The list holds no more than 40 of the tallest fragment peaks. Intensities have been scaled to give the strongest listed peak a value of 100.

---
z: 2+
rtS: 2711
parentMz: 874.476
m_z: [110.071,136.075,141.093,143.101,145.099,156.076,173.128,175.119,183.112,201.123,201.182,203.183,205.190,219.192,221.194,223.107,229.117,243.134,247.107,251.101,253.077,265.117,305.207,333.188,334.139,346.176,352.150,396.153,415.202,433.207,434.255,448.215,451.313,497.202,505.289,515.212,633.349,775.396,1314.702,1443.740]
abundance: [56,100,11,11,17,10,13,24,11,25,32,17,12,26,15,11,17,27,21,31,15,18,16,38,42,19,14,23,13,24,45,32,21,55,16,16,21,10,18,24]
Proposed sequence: [+304.2054]-EAQLQVLVDDSAR
Probability correct: 99%
Modified residues: an iTRAQ 8-plex tag on the N-terminus; Elemental formula: C67[13C]7H126N21[15N]O26; Calculated monoisotopic mass: 1746.9419 Da; Matched intensity: 21%; Cleavages seen: 7 of 12; Observed mass: 1746.937 Da; Specificity: one end was not made by the enzyme
Annotated peaks: 175.119 -> y(1), 333.188 -> y(3), 448.215 -> y(4), 775.396 -> y(7), 1314.702 -> y(12), 434.255 -> b(1), 505.289 -> b(2), 633.349 -> b(3)

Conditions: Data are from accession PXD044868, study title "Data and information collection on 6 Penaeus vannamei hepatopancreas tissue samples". The origin of the sample is Penaeus vannamei. The proteins underwent trypsin digestion. The measurements were made on Q Exactive HF.